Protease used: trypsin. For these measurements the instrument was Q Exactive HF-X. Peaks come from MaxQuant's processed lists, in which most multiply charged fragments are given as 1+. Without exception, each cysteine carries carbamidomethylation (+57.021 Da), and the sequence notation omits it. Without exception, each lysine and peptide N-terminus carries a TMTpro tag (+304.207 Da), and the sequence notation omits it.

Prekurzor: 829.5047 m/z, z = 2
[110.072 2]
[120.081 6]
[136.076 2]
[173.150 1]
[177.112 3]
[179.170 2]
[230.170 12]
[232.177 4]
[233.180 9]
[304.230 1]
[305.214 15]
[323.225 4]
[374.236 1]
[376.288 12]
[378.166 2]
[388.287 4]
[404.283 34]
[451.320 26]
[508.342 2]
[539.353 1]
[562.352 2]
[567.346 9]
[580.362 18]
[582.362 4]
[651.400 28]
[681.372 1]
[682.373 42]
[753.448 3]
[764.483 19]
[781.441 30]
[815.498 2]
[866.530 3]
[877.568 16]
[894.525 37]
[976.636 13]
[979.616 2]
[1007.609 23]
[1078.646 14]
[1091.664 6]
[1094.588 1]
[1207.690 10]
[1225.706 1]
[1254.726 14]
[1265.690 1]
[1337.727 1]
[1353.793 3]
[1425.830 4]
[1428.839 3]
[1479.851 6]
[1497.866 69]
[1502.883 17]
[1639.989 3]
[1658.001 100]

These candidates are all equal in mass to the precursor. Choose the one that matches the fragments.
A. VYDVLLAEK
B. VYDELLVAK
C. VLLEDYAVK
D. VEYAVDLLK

A, which is VYDVLLAEK. Number of matched b and y ions: 16 for A, 8 for B, 4 for C and 5 for D.

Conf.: almost certain
Peak annotations: imm(Y) at 136.076, intact tag at 305.214, y4-NH3 2+ at 374.236, a1 at 376.288, internal-YDV at 378.166, b1 at 404.283, y1 at 451.320, a2 at 539.353, y2-H2O at 562.352, b2 at 567.346, y2 at 580.362, y3 at 651.400, b3 at 682.373, a4 at 753.448, y4 at 764.483, b4 at 781.441, a5 at 866.530, y5 at 877.568, b5 at 894.525, y6 at 976.636, a6 at 979.616, b6 at 1007.609, b7 at 1078.646, y7 at 1091.664, b8 at 1207.690, y8 at 1254.726, precursor at 1658.001